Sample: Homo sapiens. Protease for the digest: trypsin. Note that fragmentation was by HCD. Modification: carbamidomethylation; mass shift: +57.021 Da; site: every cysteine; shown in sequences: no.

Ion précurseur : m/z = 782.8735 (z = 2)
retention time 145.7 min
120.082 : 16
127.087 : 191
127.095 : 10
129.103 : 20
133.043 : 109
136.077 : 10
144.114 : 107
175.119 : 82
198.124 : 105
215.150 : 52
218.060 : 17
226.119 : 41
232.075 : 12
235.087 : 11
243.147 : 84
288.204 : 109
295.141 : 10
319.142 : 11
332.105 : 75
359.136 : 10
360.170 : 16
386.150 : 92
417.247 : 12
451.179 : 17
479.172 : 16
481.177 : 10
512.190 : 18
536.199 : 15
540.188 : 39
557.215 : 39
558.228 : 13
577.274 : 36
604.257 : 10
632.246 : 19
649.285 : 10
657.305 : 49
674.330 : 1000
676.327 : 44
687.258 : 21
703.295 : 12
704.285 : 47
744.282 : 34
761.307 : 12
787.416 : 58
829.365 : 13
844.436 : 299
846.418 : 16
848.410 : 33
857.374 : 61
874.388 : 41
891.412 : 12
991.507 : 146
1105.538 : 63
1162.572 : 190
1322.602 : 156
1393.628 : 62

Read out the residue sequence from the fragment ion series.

The precursor at m/z 782.8735 with charge 2+ has a neutral mass of 1563.732 Da.

Stepping through the y ions from the C-terminus, beginning from water plus a proton (19.018):
y1 175.119: +156.101 = R
y2 288.204: +113.085 = L/I
y3 417.247: +129.043 = E
y4 577.274: +160.027 = C(+57.02)
y5 674.330: +97.056 = P
y6 787.416: +113.086 = L/I
y7 844.436: +57.020 = G
y8 991.507: +147.071 = F
y9 1105.538: +114.031 = N
y10 1162.572: +57.034 = G
y11 1322.602: +160.030 = C(+57.02)
y12 1393.628: +71.026 = A
Remainder from the last y ion to MH+: 171.11 = K with the terminal +43.01

b-ion series, N-terminus onward, starting at 1.007 (a proton):
b2 243.147: +242.140 = maybe E + L/I, or K + N; order not shown
b? 891.412: +648.265 = a gap, not read here

Peptide: [Carbamyl]-KACGNFGIPCELR | calculated mass: 1563.729 Da. Telling L from I takes more than these masses.

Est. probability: 0.99
Assignments: 175.119 (y1); 288.204 (y2); 417.247 (y3); 577.274 (y4); 674.330 (y5); 787.416 (y6); 844.436 (y7); 991.507 (y8); 1105.538 (y9); 1162.572 (y10); 1322.602 (y11); 1393.628 (y12); 243.147 (b2); 891.412 (b8); 657.305 (y5-17); 226.119 (b2-17); 386.150 (b3-17); 557.215 (b5-17); 703.295 (b6-18); 704.285 (b6-17); 761.307 (b7-17); 874.388 (b8-17); 144.114 (a1); 215.150 (a2); 218.060 (int(CG)); 232.075 (int(AC)); 319.142 (int(GNF)); 332.105 (int(CGN)); 479.172 (int(CGNF)); 120.082 (imm F); 133.043 (imm C(cam))